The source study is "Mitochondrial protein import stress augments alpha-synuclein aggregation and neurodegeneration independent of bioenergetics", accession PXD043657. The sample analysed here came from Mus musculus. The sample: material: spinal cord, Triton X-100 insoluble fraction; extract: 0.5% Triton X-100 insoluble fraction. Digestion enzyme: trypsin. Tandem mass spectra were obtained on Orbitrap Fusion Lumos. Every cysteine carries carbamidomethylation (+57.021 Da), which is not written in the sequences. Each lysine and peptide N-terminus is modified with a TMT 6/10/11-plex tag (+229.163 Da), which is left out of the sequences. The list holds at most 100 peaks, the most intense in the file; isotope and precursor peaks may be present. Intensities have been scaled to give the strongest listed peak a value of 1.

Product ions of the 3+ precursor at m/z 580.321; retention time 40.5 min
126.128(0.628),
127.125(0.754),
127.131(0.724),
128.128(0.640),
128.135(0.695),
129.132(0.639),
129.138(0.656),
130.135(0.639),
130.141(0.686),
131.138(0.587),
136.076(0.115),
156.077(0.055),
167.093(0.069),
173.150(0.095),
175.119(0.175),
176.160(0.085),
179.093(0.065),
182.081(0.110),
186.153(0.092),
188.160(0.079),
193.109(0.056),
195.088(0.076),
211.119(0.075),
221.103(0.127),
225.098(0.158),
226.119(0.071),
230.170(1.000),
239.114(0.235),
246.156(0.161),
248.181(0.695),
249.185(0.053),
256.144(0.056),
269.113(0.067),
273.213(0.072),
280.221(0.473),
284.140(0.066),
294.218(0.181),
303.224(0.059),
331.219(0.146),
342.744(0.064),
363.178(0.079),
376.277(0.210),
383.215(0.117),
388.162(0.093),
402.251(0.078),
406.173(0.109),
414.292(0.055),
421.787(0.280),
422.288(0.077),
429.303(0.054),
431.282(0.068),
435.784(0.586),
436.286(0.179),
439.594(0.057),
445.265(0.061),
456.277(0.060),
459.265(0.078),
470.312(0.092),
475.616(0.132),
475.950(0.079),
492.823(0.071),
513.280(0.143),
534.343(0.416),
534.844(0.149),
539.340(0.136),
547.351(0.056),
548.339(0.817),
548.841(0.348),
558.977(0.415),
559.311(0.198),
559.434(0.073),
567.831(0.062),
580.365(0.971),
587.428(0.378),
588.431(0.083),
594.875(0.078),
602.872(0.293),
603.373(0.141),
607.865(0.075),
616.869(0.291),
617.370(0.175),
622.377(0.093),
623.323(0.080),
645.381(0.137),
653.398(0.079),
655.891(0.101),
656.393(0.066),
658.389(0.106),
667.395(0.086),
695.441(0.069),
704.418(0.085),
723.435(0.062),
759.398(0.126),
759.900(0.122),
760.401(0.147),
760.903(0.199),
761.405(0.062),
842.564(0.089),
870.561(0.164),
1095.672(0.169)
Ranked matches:
- KPWPQHTHSY | 0.99
Modifications: only the fixed ones | Monoisotopic mass: 1737.9357 Da | Intensity explained: 57% | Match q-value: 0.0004 | From protein: Immunoglobulin superfamily member 11 (Igsf11, P0C673) | Species: Mus musculus | Specificity: one end was not made by the enzyme
Interpreted peaks: 230.170 = whole tag; 548.339 = b5^2; 127.125 = reporter ion; 127.131 = reporter ion; 128.135 = reporter ion; 130.141 = reporter ion; 129.138 = reporter ion; 128.128 = reporter ion; 130.135 = reporter ion; 129.132 = reporter ion; 126.128 = reporter ion; 131.138 = reporter ion; 435.784 = b3^2; 587.428 = b1; 548.841 = b5^2 isotope; 616.869 = b6^2; 294.218 = b1^2; 436.286 = b3^2 isotope; 617.370 = b6^2 isotope; 1095.672 = b5; 870.561 = b3; 539.340 = b5-18^2; 136.076 = imm. Y; 182.081 = y1; 406.173 = y3; 658.389 = b7-18^2; 388.162 = y3-18; 842.564 = a3; 667.395 = b7^2; 588.431 = b1 isotope; 363.178 = int PQH; 607.865 = b6-18^2; 559.434 = a1; 269.113 = y2; 342.744 = b2^2